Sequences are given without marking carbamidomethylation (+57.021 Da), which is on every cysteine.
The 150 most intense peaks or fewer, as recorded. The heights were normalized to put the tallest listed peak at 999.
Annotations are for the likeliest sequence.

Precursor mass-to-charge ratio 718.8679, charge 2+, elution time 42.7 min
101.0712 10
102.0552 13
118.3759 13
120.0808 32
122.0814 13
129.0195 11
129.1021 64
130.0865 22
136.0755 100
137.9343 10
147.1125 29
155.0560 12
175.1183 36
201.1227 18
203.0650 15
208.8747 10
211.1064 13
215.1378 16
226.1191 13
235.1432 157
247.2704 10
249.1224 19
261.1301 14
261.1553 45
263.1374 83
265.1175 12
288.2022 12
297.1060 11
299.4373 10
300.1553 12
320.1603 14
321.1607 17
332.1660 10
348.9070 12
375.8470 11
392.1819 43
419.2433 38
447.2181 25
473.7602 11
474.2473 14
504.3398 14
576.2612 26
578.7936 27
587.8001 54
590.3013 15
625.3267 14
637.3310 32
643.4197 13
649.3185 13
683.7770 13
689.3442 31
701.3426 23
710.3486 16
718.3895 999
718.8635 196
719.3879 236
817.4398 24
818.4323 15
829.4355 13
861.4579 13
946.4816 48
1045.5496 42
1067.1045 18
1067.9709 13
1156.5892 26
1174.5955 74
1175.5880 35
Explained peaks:
- 147.1125: y(1) +K
- 261.1553: y(2) +N
- 447.2181: y(4) +GE
- 576.2612: y(5) +E
- 689.3442: y(6) +L
- 817.4398: y(7) +K
- 946.4816: y(8) +E
- 1045.5496: y(9) +V
- 1174.5955: y(10) +E
- 587.8001: y(10)^2
- 637.3310: y(11)^2 +V
- 263.1374: b(2) +YV
- 392.1819: b(3) +E
- 129.1021: y(1)-H2O
- 130.0865: y(1)-NH3
- 1156.5892: y(10)-H2O
- 578.7936: y(10)-H2O^2
- 235.1432: a(2)
- 710.3486: precursor-NH3^2
- 718.8635: precursor^2
- 300.1553: int(LEG)
- 102.0552: immonium E
- 136.0755: immonium Y
Top hit: YVEVEKLEGENK
Confidence in the match: secure
Runners-up: n/a
Modifications: none | Monoisotopic mass: 1435.7195 Da | Precursor mass error: +1.2 ppm | Explained intensity: 39% | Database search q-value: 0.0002 | Observed mass: 1435.721 Da | Order not fixed by the main ion series: G9-E10

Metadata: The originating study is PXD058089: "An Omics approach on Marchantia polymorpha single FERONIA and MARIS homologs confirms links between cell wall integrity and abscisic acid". The sample is from Marchantia polymorpha. Experimental condition: run type: fraction series; material: thallus with rhizoids; pooled conditions: Tak-1, Tak-2, Mpfer-1, Mpmri-1; extract: strong cation exchange fractionation; fraction: SCX fraction 6. For digestion, trypsin was used. MS/MS on Q Exactive Plus, fragmentation by HCD.